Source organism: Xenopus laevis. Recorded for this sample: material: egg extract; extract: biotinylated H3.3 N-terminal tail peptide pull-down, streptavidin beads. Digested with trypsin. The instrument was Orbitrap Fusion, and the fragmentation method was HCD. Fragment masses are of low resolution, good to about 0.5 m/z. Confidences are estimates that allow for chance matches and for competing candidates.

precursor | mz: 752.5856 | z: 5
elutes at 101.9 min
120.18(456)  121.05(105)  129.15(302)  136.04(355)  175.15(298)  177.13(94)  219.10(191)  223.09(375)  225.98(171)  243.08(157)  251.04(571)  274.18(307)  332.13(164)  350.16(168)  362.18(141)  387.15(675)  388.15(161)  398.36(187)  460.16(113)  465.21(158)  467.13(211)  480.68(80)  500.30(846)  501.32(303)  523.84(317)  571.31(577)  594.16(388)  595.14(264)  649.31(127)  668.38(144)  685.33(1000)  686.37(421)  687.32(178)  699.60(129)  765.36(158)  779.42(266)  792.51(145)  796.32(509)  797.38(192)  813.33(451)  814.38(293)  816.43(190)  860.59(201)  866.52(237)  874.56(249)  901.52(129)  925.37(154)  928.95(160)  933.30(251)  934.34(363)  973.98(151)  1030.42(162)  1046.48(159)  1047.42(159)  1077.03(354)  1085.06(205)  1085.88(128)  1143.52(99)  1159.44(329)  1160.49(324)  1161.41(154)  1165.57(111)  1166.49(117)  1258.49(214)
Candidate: HLVDEPQNLIKQNCDQFEKLGEYGFQNALIVR
Posterior probability: 99%
Molecular formula: C167H260N46O51S | Calculated monoisotopic mass: 3757.8886 Da | Backbone bonds with an ion: 17 of 31 | From protein: Albumin (ALB, P02769) | Protein's organism: Bos taurus | Stretches of unproven order: H1-L2, P6-N8, K11-N13, C14-D15, Q16-G24
Marked peaks: 120.18 F immonium, 136.04 Y immonium, 175.15 y1+, 223.09 a2+, 251.04 b2+, 274.18 y2+, 332.13 b3-H2O+, 350.16 b3+, 387.15 y3+, 388.15 y3+ M+1, 465.21 b4+, 467.13 b8++, 480.68 y8++, 500.30 y4+, 501.32 y4+ M+1, 523.84 b9++, 571.31 y5+, 594.16 b5+, 668.38 y6-NH3+, 685.33 y6+, 686.37 y6+ M+1, 765.36 b13++, 813.33 y7+, 814.38 y7+ M+1, 874.56 b15++, 933.30 b8+, 1046.48 b9+, 1159.44 b10+